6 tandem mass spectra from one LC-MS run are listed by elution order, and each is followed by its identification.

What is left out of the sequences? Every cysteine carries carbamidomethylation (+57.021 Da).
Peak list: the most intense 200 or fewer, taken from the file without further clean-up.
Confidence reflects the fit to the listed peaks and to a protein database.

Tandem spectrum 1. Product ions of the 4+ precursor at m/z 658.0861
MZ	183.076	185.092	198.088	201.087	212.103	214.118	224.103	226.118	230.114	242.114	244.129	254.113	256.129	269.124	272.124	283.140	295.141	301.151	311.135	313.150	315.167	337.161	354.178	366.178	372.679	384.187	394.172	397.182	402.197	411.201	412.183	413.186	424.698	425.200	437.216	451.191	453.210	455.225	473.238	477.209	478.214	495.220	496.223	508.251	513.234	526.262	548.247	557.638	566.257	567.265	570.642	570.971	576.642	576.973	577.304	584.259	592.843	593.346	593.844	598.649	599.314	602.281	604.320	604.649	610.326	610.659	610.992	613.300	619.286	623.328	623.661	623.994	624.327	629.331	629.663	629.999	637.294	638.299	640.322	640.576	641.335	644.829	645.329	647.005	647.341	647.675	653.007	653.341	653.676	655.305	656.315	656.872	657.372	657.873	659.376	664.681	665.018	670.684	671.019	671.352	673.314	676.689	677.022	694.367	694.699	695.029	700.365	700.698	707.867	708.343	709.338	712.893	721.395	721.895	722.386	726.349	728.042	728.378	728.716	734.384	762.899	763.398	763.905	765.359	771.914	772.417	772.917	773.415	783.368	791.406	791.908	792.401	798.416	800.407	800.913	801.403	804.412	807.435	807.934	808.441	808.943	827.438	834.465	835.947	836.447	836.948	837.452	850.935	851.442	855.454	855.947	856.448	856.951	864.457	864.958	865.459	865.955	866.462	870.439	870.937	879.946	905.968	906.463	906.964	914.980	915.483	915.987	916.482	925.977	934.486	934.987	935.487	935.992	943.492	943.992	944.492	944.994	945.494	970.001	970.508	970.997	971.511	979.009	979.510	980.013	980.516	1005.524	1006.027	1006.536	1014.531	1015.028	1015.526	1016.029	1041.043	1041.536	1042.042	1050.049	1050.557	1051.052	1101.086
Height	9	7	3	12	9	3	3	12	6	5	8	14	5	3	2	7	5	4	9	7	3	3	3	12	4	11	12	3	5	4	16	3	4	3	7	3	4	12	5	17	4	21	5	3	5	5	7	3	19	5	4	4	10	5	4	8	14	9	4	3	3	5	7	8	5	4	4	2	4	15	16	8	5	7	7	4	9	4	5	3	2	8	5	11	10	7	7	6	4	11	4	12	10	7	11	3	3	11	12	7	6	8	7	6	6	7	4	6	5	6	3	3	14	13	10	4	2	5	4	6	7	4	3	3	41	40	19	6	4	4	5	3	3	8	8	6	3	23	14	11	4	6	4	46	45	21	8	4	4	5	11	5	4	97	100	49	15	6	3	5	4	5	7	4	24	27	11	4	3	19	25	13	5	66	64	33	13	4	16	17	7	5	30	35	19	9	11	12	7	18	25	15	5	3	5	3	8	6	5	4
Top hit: EAAGTTAAAGTGGATEQPPRHREHKK
Confidence: 99%
Elemental formula: C108H177N39O38; Cleavages seen: 14 of 25; Protein match: U4/U6.U5 tri-snRNP-associated protein 1 (SART1, O43290)
Interpreted peaks: 834.465 = y6 | 592.843 = y9^2 | 721.395 = y11^2 | 771.914 = y12^2 | 807.435 = y13^2 | 835.947 = y14^2 | 557.638 = y14^3 | 864.457 = y15^2 | 576.642 = y15^3 | 914.980 = y16^2 | 610.326 = y16^3 | 943.492 = y17^2 | 629.331 = y17^3 | 979.009 = y18^2 | 653.007 = y18^3 | 1014.531 = y19^2 | 676.689 = y19^3 | 1050.049 = y20^2 | 700.365 = y20^3 | 201.087 = b2 | 272.124 = b3 | 602.281 = b7 | 673.314 = b8 | 827.438 = y14-NH3^2 | 855.454 = y15-H2O^2 | 855.947 = y15-NH3^2 | 905.968 = y16-H2O^2 | 906.463 = y16-NH3^2 | 934.486 = y17-H2O^2 | 934.987 = y17-NH3^2 | 970.001 = y18-H2O^2 | 1005.524 = y19-H2O^2 | 1041.043 = y20-H2O^2 | 1041.536 = y20-NH3^2 | 183.076 = b2-H2O | 254.113 = b3-H2O | 311.135 = b4-H2O | 412.183 = b5-H2O | 513.234 = b6-H2O | 655.305 = b8-H2O | 726.349 = b9-H2O | 783.368 = b10-H2O | 244.129 = a3 | 212.103 = int. AGT-H2O | 214.118 = int. AAA | 226.118 = int. QP | 230.114 = int. AGT | 301.151 = int. AAGT | 315.167 = int. TAAA | 773.415 = int. PPRHRE | 413.186 = b5-H2O isotope | 576.973 = y15^3 isotope | 577.304 = y15^3 2nd isotope | 593.346 = y9^2 isotope | 593.844 = y9^2 2nd isotope | 610.659 = y16^3 isotope | 610.992 = y16^3 2nd isotope | 629.663 = y17^3 isotope | 629.999 = y17^3 2nd isotope | 653.341 = y18^3 isotope | 653.676 = y18^3 2nd isotope | 677.022 = y19^3 isotope | 700.698 = y20^3 isotope | 721.895 = y11^2 isotope | 772.417 = y12^2 isotope | 772.917 = y12^2 2nd isotope | 807.934 = y13^2 isotope | 808.441 = y13^2 2nd isotope | 808.943 = y13^2 3rd isotope | 836.447 = y14^2 isotope | 836.948 = y14^2 2nd isotope | 837.452 = y14^2 3rd isotope | 856.448 = y15-NH3^2 isotope | 856.951 = y15-NH3^2 2nd isotope | 864.958 = y15^2 isotope | 865.459 = y15^2 2nd isotope | 865.955 = y15^2 3rd isotope | 906.964 = y16-NH3^2 isotope | 915.483 = y16^2 isotope | 915.987 = y16^2 2nd isotope | 916.482 = y16^2 3rd isotope | 935.487 = y17-NH3^2 isotope | 935.992 = y17-NH3^2 2nd isotope | 943.992 = y17^2 isotope | 944.492 = y17^2 2nd isotope | 944.994 = y17^2 3rd isotope | 970.508 = y18-H2O^2 isotope | 979.510 = y18^2 isotope | 980.013 = y18^2 2nd isotope | 980.516 = y18^2 3rd isotope | 1006.027 = y19-H2O^2 isotope | 1006.536 = y19-H2O^2 2nd isotope | 1015.028 = y19^2 isotope | 1015.526 = y19^2 2nd isotope | 1016.029 = y19^2 3rd isotope | 1042.042 = y20-NH3^2 isotope | 1050.557 = y20^2 isotope | 1051.052 = y20^2 2nd isotope

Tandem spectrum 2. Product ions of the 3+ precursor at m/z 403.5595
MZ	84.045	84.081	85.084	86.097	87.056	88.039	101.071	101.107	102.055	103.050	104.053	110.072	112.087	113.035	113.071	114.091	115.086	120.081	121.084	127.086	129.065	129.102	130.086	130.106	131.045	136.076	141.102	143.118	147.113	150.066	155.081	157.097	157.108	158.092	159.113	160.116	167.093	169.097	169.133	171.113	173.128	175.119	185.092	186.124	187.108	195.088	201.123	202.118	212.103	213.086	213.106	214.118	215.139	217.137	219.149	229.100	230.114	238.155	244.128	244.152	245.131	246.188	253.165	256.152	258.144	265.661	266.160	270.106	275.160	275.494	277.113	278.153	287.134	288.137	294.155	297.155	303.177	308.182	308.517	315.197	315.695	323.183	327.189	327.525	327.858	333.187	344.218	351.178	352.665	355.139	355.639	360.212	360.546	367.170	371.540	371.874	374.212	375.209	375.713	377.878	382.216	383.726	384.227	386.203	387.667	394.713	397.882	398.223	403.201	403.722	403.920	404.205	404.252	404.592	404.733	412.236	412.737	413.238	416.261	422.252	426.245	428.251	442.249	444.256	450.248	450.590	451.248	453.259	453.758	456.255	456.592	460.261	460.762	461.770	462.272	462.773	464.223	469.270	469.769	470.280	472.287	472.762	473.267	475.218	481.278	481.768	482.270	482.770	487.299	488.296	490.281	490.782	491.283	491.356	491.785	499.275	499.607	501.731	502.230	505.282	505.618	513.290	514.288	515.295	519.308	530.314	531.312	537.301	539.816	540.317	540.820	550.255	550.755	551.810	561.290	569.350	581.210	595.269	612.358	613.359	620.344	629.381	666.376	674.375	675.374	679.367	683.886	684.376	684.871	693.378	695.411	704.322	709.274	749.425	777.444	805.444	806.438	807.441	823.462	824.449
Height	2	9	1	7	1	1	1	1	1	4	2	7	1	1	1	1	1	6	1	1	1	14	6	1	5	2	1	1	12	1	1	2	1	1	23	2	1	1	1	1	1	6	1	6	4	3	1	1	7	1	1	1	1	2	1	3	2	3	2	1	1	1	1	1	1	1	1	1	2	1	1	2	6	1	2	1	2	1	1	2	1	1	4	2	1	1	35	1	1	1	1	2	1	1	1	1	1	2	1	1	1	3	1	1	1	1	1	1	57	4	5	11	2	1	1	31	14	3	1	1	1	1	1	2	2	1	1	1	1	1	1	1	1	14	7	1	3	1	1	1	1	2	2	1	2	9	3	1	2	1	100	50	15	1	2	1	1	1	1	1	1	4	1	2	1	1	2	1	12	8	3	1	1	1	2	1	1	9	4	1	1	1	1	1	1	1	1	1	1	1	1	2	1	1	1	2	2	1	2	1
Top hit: [Carbamyl]-SVGVGHVARGAR
Confidence: 99%
Elemental formula: C49H85N21O15; Cleavages seen: 9 of 11; Protein match: Protein naked cuticle homolog 1 (NKD1, Q969G9)
Interpreted peaks: 175.119 = y1 | 303.177 = y3 | 530.314 = y5 | 265.661 = y5^2 | 629.381 = y6 | 315.197 = y6^2 | 383.726 = y7^2 | 823.462 = y8 | 412.236 = y8^2 | 461.770 = y9^2 | 308.182 = y9^3 | 490.281 = y10^2 | 327.189 = y10^3 | 539.816 = y11^2 | 360.212 = y11^3 | 131.045 = b1 | 230.114 = b2 | 287.134 = b3 | 386.203 = b4 | 157.108 = y1-H2O | 158.092 = y1-NH3 | 442.249 = y4-NH3 | 513.290 = y5-NH3 | 612.358 = y6-NH3 | 375.209 = y7-NH3^2 | 806.438 = y8-NH3 | 453.259 = y9-NH3^2 | 481.768 = y10-NH3^2 | 212.103 = b2-H2O | 103.050 = a1 | 202.118 = a2 | 397.882 = prec-NH3^3 | 101.071 = int. GA-CO | 129.065 = int. GA | 129.102 = int. VG-CO | 143.118 = int. VA-CO | 157.097 = int. VG | 167.093 = int. GH-CO | 171.113 = int. VA | 195.088 = int. GH | 214.118 = int. GVG | 294.155 = int. VGH | 351.178 = int. GVGH | 110.072 = immonium H | 112.087 = immonium R-NH3 | 130.106 = int. VG-CO isotope | 213.106 = b2-H2O isotope | 266.160 = y5^2 isotope | 288.137 = b3 isotope | 308.517 = y9^3 isotope | 315.695 = y6^2 isotope | 327.525 = y10^3 isotope | 327.858 = y10^3 2nd isotope | 360.546 = y11^3 isotope | 375.713 = y7-NH3^2 isotope | 384.227 = y7^2 isotope | 412.737 = y8^2 isotope | 413.238 = y8^2 2nd isotope | 453.758 = y9-NH3^2 isotope | 462.272 = y9^2 isotope | 462.773 = y9^2 2nd isotope | 482.270 = y10-NH3^2 isotope | 482.770 = y10-NH3^2 2nd isotope | 490.782 = y10^2 isotope | 491.283 = y10^2 2nd isotope | 491.785 = y10^2 3rd isotope | 514.288 = y5-NH3 isotope | 540.317 = y11^2 isotope | 540.820 = y11^2 2nd isotope | 613.359 = y6-NH3 isotope | 807.441 = y8-NH3 isotope

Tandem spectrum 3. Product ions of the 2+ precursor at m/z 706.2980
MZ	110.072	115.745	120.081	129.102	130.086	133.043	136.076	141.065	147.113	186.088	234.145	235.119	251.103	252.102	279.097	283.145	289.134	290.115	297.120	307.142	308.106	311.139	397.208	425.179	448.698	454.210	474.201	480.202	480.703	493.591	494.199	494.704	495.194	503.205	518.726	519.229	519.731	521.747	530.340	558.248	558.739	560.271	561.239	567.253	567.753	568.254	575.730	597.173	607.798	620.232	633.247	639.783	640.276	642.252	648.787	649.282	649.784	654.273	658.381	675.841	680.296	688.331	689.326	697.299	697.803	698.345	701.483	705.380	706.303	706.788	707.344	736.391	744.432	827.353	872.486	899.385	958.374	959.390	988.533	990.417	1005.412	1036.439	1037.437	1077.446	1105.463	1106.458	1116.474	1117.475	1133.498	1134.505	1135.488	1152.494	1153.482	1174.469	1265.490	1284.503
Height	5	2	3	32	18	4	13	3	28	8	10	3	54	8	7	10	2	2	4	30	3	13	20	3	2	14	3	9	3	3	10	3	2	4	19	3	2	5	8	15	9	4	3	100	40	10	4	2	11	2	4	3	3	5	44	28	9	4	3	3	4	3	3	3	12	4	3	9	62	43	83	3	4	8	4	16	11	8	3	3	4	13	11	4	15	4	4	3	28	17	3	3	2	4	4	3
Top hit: DYPHRCEFCK
Confidence: 99%
Elemental formula: C60H86N18O18S2; Cleavages seen: 7 of 9; Protein match: Zinc finger protein 711 (ZNF711, Q9Y462)
Interpreted peaks: 147.113 = y1 | 307.142 = y2 | 454.210 = y3 | 899.385 = y6 | 1036.439 = y7 | 518.726 = y7^2 | 1133.498 = y8 | 567.253 = y8^2 | 648.787 = y9^2 | 279.097 = b2 | 958.374 = b7 | 1105.463 = b8 | 1265.490 = b9 | 633.247 = b9^2 | 129.102 = y1-H2O | 130.086 = y1-NH3 | 289.134 = y2-H2O | 290.115 = y2-NH3 | 1116.474 = y8-NH3 | 558.248 = y8-H2O^2 | 558.739 = y8-NH3^2 | 639.783 = y9-H2O^2 | 640.276 = y9-NH3^2 | 495.194 = b4-H2O | 251.103 = a2 | 697.299 = prec-H2O^2 | 235.119 = int. PH | 308.106 = int. FC | 680.296 = int. PHRCE | 110.072 = immonium H | 120.081 = immonium F | 133.043 = immonium C(cam) | 136.076 = immonium Y | 519.229 = y7^2 isotope | 519.731 = y7^2 2nd isotope | 567.753 = y8^2 isotope | 568.254 = y8^2 2nd isotope | 1037.437 = y7 isotope | 1106.458 = b8 isotope | 1117.475 = y8-NH3 isotope | 1134.505 = y8 isotope

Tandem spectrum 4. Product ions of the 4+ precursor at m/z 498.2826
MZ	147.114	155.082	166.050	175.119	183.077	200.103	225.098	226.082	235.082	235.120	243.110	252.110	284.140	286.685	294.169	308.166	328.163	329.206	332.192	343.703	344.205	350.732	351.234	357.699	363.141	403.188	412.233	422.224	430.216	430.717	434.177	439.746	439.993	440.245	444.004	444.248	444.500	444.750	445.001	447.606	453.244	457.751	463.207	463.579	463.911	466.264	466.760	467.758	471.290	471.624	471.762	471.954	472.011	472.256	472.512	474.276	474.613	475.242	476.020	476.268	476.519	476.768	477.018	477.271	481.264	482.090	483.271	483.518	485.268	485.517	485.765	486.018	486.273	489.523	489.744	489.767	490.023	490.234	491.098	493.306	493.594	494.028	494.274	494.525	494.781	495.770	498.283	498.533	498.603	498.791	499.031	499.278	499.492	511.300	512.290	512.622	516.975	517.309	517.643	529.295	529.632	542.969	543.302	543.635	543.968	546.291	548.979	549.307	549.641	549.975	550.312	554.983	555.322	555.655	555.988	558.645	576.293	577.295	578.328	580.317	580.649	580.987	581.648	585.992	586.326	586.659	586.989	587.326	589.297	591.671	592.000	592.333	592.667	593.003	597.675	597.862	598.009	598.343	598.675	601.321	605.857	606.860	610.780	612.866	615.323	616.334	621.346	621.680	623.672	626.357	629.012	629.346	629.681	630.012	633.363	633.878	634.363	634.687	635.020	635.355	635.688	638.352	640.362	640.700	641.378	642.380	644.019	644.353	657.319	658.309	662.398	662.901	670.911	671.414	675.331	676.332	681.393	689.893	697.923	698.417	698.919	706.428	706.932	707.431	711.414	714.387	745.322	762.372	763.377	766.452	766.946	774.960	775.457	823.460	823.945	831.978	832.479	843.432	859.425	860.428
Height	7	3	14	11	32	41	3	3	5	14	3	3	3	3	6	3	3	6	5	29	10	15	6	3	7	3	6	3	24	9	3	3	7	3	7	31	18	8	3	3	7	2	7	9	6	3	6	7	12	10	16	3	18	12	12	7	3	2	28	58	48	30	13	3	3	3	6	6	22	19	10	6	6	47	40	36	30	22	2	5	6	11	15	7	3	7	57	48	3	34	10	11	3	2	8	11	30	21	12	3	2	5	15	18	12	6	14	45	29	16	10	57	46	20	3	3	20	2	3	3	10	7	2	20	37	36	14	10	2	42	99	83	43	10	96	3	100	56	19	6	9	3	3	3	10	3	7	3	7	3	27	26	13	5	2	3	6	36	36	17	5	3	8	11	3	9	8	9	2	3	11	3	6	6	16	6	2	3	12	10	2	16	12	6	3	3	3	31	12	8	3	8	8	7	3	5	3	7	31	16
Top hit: AQQNHALLERELQRRK
Confidence: 99%
Elemental formula: C83H144N32O25; Cleavages seen: 9 of 15; Protein match: DNA-directed RNA polymerase III subunit RPC5 (POLR3E, Q9NVU0)
Interpreted peaks: 147.114 = y1 | 350.732 = y5^2 | 493.306 = y7^2 | 329.206 = y7^3 | 670.911 = y10^2 | 447.606 = y10^3 | 706.428 = y11^2 | 471.290 = y11^3 | 774.960 = y12^2 | 516.975 = y12^3 | 831.978 = y13^2 | 554.983 = y13^3 | 597.675 = y14^3 | 640.362 = y15^3 | 200.103 = b2 | 328.163 = b3 | 605.857 = y9-NH3^2 | 662.398 = y10-NH3^2 | 697.923 = y11-NH3^2 | 766.452 = y12-NH3^2 | 823.460 = y13-NH3^2 | 183.077 = b2-NH3 | 494.028 = prec-NH3^4 | 498.283 = prec^4 | 351.234 = y5^2 isotope | 471.624 = y11^3 isotope | 471.954 = y11^3 2nd isotope | 498.533 = prec^4 isotope | 517.309 = y12^3 isotope | 517.643 = y12^3 2nd isotope | 555.322 = y13^3 isotope | 555.655 = y13^3 2nd isotope | 555.988 = y13^3 3rd isotope | 598.009 = y14^3 isotope | 598.343 = y14^3 2nd isotope | 598.675 = y14^3 3rd isotope | 640.700 = y15^3 isotope | 662.901 = y10-NH3^2 isotope | 671.414 = y10^2 isotope | 706.932 = y11^2 isotope | 707.431 = y11^2 2nd isotope | 775.457 = y12^2 isotope | 832.479 = y13^2 isotope

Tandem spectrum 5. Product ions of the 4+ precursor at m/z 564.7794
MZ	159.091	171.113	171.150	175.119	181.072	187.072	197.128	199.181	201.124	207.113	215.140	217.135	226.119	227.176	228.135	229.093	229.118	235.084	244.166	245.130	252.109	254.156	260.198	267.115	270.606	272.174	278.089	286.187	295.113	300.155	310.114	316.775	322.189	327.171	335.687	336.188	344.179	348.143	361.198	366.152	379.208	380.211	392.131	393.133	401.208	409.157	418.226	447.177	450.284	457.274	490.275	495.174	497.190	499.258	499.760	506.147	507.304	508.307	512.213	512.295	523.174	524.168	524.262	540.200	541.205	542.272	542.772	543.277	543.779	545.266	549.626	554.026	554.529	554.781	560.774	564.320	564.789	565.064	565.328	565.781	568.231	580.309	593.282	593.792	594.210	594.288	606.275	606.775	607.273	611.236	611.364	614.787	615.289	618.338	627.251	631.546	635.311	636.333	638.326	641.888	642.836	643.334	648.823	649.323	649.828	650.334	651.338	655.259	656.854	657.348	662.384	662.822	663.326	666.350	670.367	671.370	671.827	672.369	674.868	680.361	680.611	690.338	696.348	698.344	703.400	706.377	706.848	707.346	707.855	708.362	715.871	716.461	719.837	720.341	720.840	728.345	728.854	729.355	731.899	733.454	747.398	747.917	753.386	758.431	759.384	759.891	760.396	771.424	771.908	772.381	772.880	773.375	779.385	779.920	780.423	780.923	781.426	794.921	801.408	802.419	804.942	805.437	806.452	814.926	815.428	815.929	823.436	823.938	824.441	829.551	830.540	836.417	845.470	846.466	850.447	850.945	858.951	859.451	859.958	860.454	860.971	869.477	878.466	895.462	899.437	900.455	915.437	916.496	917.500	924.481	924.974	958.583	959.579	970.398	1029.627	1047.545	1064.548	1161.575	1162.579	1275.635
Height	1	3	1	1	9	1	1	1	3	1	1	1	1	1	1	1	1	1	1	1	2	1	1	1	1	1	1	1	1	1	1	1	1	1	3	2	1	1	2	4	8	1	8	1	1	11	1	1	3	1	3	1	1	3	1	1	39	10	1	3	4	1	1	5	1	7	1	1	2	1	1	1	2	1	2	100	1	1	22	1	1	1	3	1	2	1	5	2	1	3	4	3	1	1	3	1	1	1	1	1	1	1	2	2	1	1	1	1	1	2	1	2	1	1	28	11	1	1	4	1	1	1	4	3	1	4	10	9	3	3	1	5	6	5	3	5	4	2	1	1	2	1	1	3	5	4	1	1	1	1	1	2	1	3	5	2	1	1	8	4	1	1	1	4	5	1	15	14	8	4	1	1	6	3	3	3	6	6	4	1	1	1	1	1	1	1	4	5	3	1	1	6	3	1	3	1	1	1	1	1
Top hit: [Carbamyl]-HNNMASFVRQLNMYGFRK
Confidence: 99%
Elemental formula: C98H150N32O26S2; Cleavages seen: 12 of 17
Interpreted peaks: 450.284 = y3 | 507.304 = y4 | 254.156 = y4^2 | 670.367 = y5 | 335.687 = y5^2 | 801.408 = y6 | 401.208 = y6^2 | 656.854 = y10^2 | 779.920 = y12^2 | 823.436 = y13^2 | 858.951 = y14^2 | 924.481 = y15^2 | 181.072 = b1 | 295.113 = b2 | 409.157 = b3 | 540.200 = b4 | 270.606 = b4^2 | 611.236 = b5 | 614.787 = b10^2 | 728.345 = b12^2 | 286.187 = y2-NH3 | 217.135 = y3-NH3^2 | 490.275 = y4-NH3 | 327.171 = y5-NH3^2 | 814.926 = y13-NH3^2 | 850.447 = y14-NH3^2 | 278.089 = b2-NH3 | 392.131 = b3-NH3 | 523.174 = b4-NH3 | 594.210 = b5-NH3 | 606.275 = b10-NH3^2 | 719.837 = b12-NH3^2 | 228.135 = int. LN | 229.093 = int. NN | 361.198 = int. GFR | 512.295 = int. RQLN | 524.262 = int. YGFR | 336.188 = y5^2 isotope | 393.133 = b3-NH3 isotope | 508.307 = y4 isotope | 541.205 = b4 isotope | 606.775 = b10-NH3^2 isotope | 607.273 = b10-NH3^2 2nd isotope | 615.289 = b10^2 isotope | 671.370 = y5 isotope | 672.369 = y5 2nd isotope | 720.341 = b12-NH3^2 isotope | 720.840 = b12-NH3^2 2nd isotope | 780.423 = y12^2 isotope | 780.923 = y12^2 2nd isotope | 781.426 = y12^2 3rd isotope | 802.419 = y6 isotope | 815.428 = y13-NH3^2 isotope | 815.929 = y13-NH3^2 2nd isotope | 823.938 = y13^2 isotope | 824.441 = y13^2 2nd isotope | 850.945 = y14-NH3^2 isotope | 859.451 = y14^2 isotope | 859.958 = y14^2 2nd isotope | 860.454 = y14^2 3rd isotope

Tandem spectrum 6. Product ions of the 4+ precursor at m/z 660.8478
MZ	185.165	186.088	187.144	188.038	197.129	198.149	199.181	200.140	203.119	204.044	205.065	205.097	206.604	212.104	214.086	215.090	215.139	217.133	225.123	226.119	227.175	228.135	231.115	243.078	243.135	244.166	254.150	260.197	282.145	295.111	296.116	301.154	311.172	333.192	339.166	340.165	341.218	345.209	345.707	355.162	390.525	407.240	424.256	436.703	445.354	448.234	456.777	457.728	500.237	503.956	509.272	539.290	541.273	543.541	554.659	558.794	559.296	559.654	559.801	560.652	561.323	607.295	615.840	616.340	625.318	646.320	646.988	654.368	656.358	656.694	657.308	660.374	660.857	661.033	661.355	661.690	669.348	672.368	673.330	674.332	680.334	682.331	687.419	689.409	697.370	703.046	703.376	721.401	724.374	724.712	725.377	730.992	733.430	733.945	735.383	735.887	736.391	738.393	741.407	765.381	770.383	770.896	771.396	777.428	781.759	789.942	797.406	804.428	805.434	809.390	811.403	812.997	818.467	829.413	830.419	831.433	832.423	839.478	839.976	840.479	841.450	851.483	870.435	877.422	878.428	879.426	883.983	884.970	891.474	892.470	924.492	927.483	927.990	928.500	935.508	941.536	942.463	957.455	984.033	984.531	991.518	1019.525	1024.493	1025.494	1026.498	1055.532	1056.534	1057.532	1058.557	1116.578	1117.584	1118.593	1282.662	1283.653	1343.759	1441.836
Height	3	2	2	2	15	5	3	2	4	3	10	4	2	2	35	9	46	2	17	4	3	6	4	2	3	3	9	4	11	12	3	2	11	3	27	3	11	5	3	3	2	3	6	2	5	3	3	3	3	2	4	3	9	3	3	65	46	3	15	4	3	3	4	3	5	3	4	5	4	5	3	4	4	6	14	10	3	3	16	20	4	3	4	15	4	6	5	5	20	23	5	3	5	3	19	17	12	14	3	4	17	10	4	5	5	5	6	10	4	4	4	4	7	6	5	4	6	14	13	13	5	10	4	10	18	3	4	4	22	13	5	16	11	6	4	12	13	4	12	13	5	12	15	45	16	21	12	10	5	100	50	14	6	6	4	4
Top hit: ELGGLGM[Oxidation]LSMGHVLIPQSDLRWSK
Confidence: 99%
Elemental formula: C116H190N32O34S2; Cleavages seen: 12 of 23; Protein match: Pre-mRNA-processing-splicing factor 8 (PRPF8, Q6P2Q9)
Interpreted peaks: 689.409 = y5 | 345.209 = y5^2 | 804.428 = y6 | 891.474 = y7 | 1019.525 = y8 | 1116.578 = y9 | 558.794 = y9^2 | 1441.836 = y12 | 721.401 = y12^2 | 789.942 = y13^2 | 883.983 = y15^2 | 927.483 = y16^2 | 984.033 = y17^2 | 656.358 = y17^3 | 724.374 = y19^3 | 243.135 = b2 | 225.123 = b2-H2O | 282.145 = b3-H2O | 339.166 = b4-H2O | 509.272 = b6-H2O | 215.139 = a2 | 199.181 = int. LI-CO | 205.065 = int. GM[Oxidation] | 226.119 = int. PQ | 227.175 = int. LI | 228.135 = int. LGG | 341.218 = int. LGGL | 407.240 = int. GHVL | 345.707 = y5^2 isotope | 559.296 = y9^2 isotope | 559.801 = y9^2 2nd isotope | 656.694 = y17^3 isotope | 724.712 = y19^3 isotope | 805.434 = y6 isotope | 892.470 = y7 isotope | 927.990 = y16^2 isotope | 928.500 = y16^2 2nd isotope | 984.531 = y17^2 isotope | 1117.584 = y9 isotope | 1118.593 = y9 2nd isotope

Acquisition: Organism of origin: Homo sapiens. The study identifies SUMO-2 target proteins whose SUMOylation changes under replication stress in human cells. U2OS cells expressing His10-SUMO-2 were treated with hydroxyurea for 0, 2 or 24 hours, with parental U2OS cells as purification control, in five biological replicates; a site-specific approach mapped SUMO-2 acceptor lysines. Sample details: strain: U2OS; treatment: hydroxyurea; time: 24 h; extract: His10-SUMO-2 conjugate purification (denaturing). The sample was digested using trypsin. The technique used to fragment the peptides was HCD.